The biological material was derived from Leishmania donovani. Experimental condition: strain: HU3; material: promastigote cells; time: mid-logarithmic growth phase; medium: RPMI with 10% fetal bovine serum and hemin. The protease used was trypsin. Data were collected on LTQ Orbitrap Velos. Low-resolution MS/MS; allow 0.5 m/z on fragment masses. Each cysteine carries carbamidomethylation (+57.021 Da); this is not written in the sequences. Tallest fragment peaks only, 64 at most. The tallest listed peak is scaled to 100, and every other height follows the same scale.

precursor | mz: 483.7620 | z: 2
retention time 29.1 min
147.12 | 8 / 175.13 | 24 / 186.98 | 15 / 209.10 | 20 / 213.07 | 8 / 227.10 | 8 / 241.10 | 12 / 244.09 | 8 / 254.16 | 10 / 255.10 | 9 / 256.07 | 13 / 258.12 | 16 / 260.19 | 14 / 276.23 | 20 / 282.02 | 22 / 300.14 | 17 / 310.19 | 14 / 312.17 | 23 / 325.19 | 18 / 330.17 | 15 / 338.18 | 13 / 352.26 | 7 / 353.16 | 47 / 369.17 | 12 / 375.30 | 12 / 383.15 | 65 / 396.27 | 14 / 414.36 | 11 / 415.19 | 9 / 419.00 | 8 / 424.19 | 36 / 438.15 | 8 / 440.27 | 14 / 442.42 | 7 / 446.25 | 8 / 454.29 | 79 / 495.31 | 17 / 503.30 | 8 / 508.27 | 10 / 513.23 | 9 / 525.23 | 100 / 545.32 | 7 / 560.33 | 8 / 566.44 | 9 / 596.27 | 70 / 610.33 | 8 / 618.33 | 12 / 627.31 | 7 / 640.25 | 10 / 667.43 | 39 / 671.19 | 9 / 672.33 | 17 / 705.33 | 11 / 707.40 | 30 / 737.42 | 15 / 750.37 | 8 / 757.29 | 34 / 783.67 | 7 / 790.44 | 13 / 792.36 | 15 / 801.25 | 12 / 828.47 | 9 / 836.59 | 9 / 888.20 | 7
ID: EGLAAAAAHR (99%)
PTMs: none; Theoretical neutral mass: 965.5043 Da; Error: +5.3 ppm; Share of listed intensity explained: 52%; Observed mass: 965.509 Da
Matched peaks: 175.13 (y1); 186.98 (b2); 282.02 (b3-H2O); 300.14 (b3); 312.17 (y2); 353.16 (b4-H2O); 383.15 (y3); 424.19 (b5-H2O); 454.29 (y4); 495.31 (b6-H2O); 508.27 (y5-NH3); 513.23 (b6); 525.23 (y5); 596.27 (y6); 627.31 (a8); 667.43 (y7); 792.36 (b9)